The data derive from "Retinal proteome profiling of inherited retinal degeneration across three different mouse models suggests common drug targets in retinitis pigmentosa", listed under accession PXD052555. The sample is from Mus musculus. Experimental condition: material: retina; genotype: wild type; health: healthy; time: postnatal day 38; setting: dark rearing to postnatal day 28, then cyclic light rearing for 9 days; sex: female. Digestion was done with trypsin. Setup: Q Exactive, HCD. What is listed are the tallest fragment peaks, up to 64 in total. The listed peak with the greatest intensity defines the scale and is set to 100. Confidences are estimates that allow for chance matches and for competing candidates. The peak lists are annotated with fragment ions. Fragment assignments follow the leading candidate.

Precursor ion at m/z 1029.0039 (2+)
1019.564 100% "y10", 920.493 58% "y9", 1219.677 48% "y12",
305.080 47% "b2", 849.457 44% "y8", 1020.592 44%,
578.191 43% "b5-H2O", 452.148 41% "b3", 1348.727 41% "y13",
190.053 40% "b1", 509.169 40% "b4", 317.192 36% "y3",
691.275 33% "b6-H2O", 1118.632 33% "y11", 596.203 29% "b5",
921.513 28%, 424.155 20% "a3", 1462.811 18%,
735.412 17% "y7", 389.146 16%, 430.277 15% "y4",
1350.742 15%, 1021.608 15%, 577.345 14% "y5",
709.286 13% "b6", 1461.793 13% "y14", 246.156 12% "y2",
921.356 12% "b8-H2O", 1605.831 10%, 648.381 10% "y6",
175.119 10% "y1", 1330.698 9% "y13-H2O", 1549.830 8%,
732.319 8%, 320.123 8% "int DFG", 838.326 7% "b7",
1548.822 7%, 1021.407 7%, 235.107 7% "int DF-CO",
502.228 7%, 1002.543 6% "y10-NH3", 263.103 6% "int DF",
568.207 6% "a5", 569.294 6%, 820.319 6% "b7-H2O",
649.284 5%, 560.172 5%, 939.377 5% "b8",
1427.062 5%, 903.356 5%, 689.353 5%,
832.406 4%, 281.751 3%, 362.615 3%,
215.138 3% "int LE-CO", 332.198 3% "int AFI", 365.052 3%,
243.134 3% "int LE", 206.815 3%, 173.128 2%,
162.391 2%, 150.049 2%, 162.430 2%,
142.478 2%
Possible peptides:
- (ac)-M(ox)DFGSLETVVANSAFIAAR | 99%
Modifications: acetylation on the N-terminus and oxidation on M1
Molecular formula: C90H141N23O30S
Calculated monoisotopic mass: 2055.9935 Da
Precursor mass error: -0.1 ppm
Backbone bonds with an ion: 18 of 18
Taxon: Mus musculus